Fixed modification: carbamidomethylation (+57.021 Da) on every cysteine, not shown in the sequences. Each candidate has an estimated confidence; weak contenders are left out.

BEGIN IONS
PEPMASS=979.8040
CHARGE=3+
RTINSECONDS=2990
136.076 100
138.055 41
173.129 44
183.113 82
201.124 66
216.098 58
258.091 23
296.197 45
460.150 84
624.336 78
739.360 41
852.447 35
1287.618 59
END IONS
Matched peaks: 624.336: y5 | 739.360: y6 | 852.447: y7 | 1287.618: y11 | 201.124: b2 | 183.113: b2-H2O | 296.197: b3-H2O | 173.129: a2 | 216.098: int(SQ) | 258.091: int(PC) | 460.150: int(PCSD) | 136.076: Imm-Y
Candidates:
* VTLSQLDGTPCSDYINASYIDGYKEK [low]

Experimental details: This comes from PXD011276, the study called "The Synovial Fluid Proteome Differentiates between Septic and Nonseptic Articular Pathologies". The sample material stems from Equus caballus. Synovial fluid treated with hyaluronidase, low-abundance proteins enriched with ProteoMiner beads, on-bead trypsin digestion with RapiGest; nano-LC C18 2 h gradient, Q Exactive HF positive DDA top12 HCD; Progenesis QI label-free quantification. Sample details: material: synovial fluid; health: healthy; collection: post mortem, abattoir; extract: ProteoMiner low-abundance protein enrichment, on-bead tryptic digest. Proteins were subjected to digestion with trypsin.